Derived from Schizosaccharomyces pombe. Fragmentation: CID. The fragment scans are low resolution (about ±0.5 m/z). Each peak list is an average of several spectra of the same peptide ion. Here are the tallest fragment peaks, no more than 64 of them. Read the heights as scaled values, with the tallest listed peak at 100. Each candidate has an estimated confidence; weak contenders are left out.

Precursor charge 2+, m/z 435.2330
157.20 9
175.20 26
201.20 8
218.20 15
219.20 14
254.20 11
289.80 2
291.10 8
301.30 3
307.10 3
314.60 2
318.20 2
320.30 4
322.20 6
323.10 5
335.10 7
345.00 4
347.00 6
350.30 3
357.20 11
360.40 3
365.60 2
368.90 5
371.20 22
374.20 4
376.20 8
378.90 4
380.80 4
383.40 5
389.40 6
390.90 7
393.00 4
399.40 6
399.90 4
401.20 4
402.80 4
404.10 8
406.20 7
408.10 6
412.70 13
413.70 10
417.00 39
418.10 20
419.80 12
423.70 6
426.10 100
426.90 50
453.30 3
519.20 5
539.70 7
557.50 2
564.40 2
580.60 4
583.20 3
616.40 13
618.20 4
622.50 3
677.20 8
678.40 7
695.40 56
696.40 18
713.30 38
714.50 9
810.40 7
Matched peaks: [(175.20, "y1 +R"), (519.20, "y5"), (616.40, "y6 +P"), (713.30, "y7 +P"), (357.20, "y7 2+"), (254.20, "b2 +RP"), (695.40, "b7"), (157.20, "y1-H2O"), (401.20, "y4-NH3"), (426.10, "prec-H2O 2+")]
Proposed sequence: RPPTAGDR
Confidence in the match: 99%
Other candidates: -
Chemical formula: C35H60N14O12
Calculated monoisotopic mass: 868.4515 Da
Backbone bonds with an ion: 4 of 7